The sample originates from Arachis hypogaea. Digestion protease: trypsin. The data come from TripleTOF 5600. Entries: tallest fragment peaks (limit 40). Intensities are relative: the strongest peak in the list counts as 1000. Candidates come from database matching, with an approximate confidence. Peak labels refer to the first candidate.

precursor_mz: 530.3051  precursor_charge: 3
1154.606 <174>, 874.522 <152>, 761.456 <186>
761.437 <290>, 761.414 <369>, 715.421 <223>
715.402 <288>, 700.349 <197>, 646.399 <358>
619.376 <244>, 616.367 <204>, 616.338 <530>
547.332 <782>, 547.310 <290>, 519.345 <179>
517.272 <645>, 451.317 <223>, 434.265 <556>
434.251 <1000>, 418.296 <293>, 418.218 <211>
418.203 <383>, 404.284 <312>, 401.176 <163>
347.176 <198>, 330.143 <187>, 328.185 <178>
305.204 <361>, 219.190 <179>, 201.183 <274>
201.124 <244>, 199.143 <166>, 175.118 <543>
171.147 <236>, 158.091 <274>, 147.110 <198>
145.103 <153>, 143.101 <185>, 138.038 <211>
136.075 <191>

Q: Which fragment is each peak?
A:
y1	175.118
y3	347.176
y4	418.203
y5	517.272
y6	616.338
y7	715.402
b1	434.251
b2	547.332
b3	646.399
b4	761.437
b5	874.522
y1-NH3	158.091
y3-NH3	330.143
y4-NH3	401.176
a2	519.345
internal VV-CO	171.147
internal VV	199.143
internal LVN[Deamidated]	328.185

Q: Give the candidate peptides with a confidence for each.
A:
1. [iTRAQ8plex]-ELVN[Deamidated]LVVVAGDR (98%)

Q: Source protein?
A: Sucrose synthase (Ahy_B03g065216, A0A445A116), residues 605 to 616; it is shared, with other genes numbering 3.